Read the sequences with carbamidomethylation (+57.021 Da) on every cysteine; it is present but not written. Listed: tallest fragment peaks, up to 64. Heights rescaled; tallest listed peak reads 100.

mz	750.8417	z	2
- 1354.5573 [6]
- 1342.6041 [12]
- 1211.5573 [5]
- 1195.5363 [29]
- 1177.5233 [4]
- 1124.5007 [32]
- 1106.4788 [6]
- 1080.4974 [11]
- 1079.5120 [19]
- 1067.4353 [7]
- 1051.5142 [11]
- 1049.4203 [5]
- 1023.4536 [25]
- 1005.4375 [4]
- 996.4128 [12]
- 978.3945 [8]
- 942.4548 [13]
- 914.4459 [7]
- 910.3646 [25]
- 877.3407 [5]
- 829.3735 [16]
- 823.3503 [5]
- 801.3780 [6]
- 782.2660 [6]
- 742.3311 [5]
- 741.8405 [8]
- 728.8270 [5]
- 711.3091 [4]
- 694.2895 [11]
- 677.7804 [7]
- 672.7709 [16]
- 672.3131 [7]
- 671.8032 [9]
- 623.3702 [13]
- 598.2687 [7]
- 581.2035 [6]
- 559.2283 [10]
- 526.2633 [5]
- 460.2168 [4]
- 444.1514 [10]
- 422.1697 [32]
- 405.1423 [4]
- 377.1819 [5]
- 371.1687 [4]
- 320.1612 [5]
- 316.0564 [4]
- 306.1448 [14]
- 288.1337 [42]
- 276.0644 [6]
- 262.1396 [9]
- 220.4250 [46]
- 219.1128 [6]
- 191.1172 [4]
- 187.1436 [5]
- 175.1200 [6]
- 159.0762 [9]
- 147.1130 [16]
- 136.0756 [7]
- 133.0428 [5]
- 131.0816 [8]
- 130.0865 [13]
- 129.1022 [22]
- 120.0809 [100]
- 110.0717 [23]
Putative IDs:
1. GTFATLSELHCDK and a sodium ion in place of a proton (+21.982 Da), position not fixed by the fragments (90%)
Neutral mass: 1499.669 Da
Explained peaks:
110.07 Imm-H
120.08 Imm-F
129.10 y1-H2O
130.09 y1-NH3
131.08 a2
133.04 Imm-C(cam)
147.11 y1
159.08 b2
191.12 int FA-CO
219.11 int FA
262.14 y2
276.06 int CD
288.13 b3-H2O
306.14 b3
320.16 int TFA
377.18 b4
405.14 y3-NH3
422.17 y3
460.22 b5-H2O
559.23 y4
598.27 y10++
671.80 y11++
672.31 y5
741.84 precursor-H2O++
742.33 precursor-NH3++
801.38 a8
829.37 b8
910.36 y7
942.45 b9
1005.44 y8-H2O
1023.45 y8
1051.51 a10
1079.51 b10
1124.50 y9
1177.52 y10-H2O
1195.54 y10
1342.60 y11
1354.56 b12

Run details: Proteins were digested with trypsin. Instrument and fragmentation method: Q Exactive HF, HCD.